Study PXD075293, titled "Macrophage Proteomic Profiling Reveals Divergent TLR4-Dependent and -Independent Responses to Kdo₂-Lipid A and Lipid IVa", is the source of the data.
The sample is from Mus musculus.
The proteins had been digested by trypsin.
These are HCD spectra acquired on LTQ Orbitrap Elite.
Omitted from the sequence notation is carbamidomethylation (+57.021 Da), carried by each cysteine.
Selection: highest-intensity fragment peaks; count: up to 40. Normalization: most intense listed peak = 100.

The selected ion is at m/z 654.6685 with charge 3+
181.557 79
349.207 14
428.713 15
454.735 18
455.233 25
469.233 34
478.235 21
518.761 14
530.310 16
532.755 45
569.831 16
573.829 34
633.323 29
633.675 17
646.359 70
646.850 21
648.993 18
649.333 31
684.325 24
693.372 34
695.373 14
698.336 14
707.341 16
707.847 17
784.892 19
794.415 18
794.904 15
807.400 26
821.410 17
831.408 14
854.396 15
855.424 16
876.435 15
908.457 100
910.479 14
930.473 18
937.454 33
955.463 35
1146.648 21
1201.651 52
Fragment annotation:
- y7, 908.457
- b9, 955.463
- b9-18^2, 469.233
- y5, 693.372
- b9-18, 937.454
- parent-17^3+i, 649.333
- b9^2, 478.235
- y14^2, 794.415
- y7^2, 454.735
- parent-17^3, 648.993
- b13-18^2, 707.847
- y4, 530.310
- b10-18^2, 518.761
Call: NM[Oxidation]LHATVATVSQYFHVK [90%]
Modified residues: oxidation on M2
Backbone bonds with an ion: 5 of 16
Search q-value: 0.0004
Residues the ladder does not order: N1-L3, H4-T9, S11-Q12, F14-K17